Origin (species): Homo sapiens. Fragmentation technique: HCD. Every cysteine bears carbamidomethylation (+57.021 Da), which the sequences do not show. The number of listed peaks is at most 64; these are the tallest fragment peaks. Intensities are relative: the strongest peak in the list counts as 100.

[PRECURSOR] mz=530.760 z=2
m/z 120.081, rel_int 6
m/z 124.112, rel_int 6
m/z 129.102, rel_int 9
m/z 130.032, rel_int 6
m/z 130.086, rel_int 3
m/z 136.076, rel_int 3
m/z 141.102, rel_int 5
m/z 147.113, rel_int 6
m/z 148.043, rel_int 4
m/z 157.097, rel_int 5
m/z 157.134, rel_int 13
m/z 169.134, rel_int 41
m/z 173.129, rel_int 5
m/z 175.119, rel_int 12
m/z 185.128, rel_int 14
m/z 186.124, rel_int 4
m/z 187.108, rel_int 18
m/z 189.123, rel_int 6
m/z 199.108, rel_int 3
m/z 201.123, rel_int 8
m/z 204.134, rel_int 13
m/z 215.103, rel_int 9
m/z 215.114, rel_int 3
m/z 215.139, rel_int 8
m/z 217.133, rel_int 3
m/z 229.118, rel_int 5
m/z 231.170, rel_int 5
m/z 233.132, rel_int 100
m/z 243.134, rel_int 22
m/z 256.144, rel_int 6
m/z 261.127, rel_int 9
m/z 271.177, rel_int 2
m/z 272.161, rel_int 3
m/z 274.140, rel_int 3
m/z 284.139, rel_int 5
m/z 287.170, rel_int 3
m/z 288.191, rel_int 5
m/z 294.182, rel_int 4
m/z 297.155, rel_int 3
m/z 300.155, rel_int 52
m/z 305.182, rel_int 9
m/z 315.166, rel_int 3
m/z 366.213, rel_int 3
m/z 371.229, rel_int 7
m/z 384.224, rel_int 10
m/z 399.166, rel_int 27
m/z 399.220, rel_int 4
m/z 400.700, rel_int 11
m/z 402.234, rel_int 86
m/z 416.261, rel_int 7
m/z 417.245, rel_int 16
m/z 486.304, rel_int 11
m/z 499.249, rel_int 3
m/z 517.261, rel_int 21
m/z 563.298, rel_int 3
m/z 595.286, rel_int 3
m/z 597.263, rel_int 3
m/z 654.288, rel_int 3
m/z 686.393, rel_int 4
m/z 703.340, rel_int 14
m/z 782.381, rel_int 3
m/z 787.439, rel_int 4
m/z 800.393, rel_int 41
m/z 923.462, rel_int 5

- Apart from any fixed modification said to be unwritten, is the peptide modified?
  Yes. To report: oxidation on M1.

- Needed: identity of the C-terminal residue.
  Lysine [K].

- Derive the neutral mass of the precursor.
  1059.505 Da = 2 × (m/z − 1.00728).

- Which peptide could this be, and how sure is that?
  M(ox)LPWDPTGK, near certain

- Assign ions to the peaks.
  - 147.11: y1
- 204.13: y2
- 305.18: y3
- 402.23: y4
- 517.26: y5
- 703.34: y6
- 800.39: y7
- 400.70: y7++
- 261.13: b2
- 129.10: y1-H2O
- 130.09: y1-NH3
- 186.12: y2-H2O
- 187.11: y2-NH3
- 287.17: y3-H2O
- 384.22: y4-H2O
- 499.25: y5-H2O
- 782.38: y7-H2O
- 294.18: b3-CH4SO
- 595.29: b5-CH4SO
- 233.13: a2
- 199.11: internal PT
- 256.14: internal PW-CO
- 284.14: internal PW
- 399.17: internal PWD
- 597.26: internal PWDPT
- 654.29: internal PWDPTG

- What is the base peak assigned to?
  m/z 233.132 is a2: the first 2 residues (ML), charge 1+, minus CO.